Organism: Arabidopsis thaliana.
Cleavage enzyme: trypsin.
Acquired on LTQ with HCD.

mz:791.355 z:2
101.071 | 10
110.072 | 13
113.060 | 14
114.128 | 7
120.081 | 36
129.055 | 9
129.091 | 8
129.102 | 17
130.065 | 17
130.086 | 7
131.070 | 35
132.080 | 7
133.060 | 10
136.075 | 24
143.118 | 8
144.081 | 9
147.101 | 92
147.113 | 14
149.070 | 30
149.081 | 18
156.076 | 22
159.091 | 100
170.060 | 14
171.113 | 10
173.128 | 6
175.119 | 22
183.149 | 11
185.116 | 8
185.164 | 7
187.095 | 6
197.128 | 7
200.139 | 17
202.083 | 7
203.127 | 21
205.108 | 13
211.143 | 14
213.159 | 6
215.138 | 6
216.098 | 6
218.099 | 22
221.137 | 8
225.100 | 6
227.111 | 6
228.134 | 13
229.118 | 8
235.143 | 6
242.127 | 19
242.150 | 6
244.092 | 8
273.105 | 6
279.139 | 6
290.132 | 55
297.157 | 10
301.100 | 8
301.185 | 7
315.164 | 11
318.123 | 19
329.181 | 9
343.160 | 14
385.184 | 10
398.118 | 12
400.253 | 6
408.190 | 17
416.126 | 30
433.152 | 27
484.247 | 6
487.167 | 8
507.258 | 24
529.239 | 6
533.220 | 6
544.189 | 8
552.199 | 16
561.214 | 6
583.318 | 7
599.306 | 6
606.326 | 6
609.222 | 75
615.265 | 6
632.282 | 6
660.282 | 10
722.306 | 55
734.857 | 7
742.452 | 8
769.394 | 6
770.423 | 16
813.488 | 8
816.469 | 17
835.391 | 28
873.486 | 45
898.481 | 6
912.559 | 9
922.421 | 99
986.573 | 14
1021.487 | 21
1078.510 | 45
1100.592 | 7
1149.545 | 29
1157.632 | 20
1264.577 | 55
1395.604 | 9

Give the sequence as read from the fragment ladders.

At charge 2+, a precursor m/z of 791.355 gives a neutral mass of 1580.695 Da.

y series, C-terminal residue first, counted from water plus a proton (19.018):
y1 175.119: +156.101 = R
y? 552.199: +377.080 = a gap, left open
y? 609.222: +57.023 = G
y? 722.306: +113.084 = L/I
y? 835.391: +113.085 = L/I
y? 922.421: +87.030 = S
y? 1021.487: +99.066 = V
y? 1078.510: +57.023 = G
y? 1149.545: +71.035 = A
y? 1264.577: +115.032 = D
y? 1395.604: +131.027 = M
Gap between the last y ion and the whole peptide (MH+): 186.10 = W

The b-ion series, read from the N-terminus, with a start of 1.007 (one proton):
b2 318.123: +317.116 = a gap, perhaps M + W
b3 433.152: +115.029 = D
b? 561.214: +128.062 = a gap, perhaps Q, or A + G
b? 660.282: +99.068 = V

Putting the steps together: WMDAGVSLLG{377.080}R. This is not a full sequence. Read L as L or I.

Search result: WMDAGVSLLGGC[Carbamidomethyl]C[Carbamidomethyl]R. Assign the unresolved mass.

377.080 = GC[Carbamidomethyl]C[Carbamidomethyl] (calculated 377.083)
The whole peptide comes to 1580.690 Da, against 1580.695 measured.

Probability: 99%
Identified fragments: y1 175.119; y4 552.199; y5 609.222; y6 722.306; y7 835.391; y8 922.421; y9 1021.487; y10 1078.510; y11 1149.545; y12 1264.577; y13 1395.604; b2 318.123; b3 433.152; b5 561.214; b6 660.282; a2 290.132; a5 533.220; a6 632.282; AGV internal 228.134; DAG internal 244.092; AGVS internal 315.164; DAGV internal 343.160; imm. W 159.091